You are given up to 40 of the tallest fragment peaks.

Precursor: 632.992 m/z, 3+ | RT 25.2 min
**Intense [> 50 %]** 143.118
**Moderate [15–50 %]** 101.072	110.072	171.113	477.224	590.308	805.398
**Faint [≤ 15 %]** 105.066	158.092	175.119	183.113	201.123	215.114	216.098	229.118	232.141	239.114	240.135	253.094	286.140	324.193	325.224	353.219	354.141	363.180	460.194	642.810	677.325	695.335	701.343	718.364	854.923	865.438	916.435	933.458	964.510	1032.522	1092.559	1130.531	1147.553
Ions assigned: 143.12 is a2, 171.11 is b2, 477.22 is y4, 590.31 is y5, 805.40 is y7, 110.07 is Imm-H, 101.07 is Imm-Q, 240.14 is b3-H2O, 239.11 is y4++, 253.09 is internal HD, 353.22 is b4-H2O, 216.10 is internal QS, 933.46 is y8, 865.44 is b8, 175.12 is y1, 718.36 is y6, 1147.55 is y10, 232.14 is y2, 964.51 is b9, 363.18 is y3, 642.81 is y11++, 1032.52 is y9, 201.12 is internal LS, 701.34 is y6-NH3, 183.11 is internal LS-H2O, 158.09 is y1-NH3, 916.44 is y8-NH3, 460.19 is y4-NH3, 854.92 is y15-H2O++, 215.11 is y2-NH3, 1130.53 is y10-NH3, 1092.56 is b10
Match: GLSILT(+27.99)HDVQSQLNMGR
Certainty: likely, 80%
Lower-ranked matches: GLS(+27.99)ILTHDVQSQLNMGR (unlikely, 5%)
Measured neutral mass: 1895.954 Da

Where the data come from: Organism of origin: Homo sapiens. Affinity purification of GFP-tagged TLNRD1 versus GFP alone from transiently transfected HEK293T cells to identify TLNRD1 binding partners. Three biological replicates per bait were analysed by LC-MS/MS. Sample details: strain: HEK293T; material: cell lysate; genotype: transient expression of GFP-TLNRD1; treatment: GFP-TLNRD1 bait; medium: DMEM with 10% fetal bovine serum; extract: GFP-Trap pulldown. The peptides come from proteins digested with trypsin. The mass spectrometer used was Orbitrap Fusion Lumos, with HCD as the fragmentation method.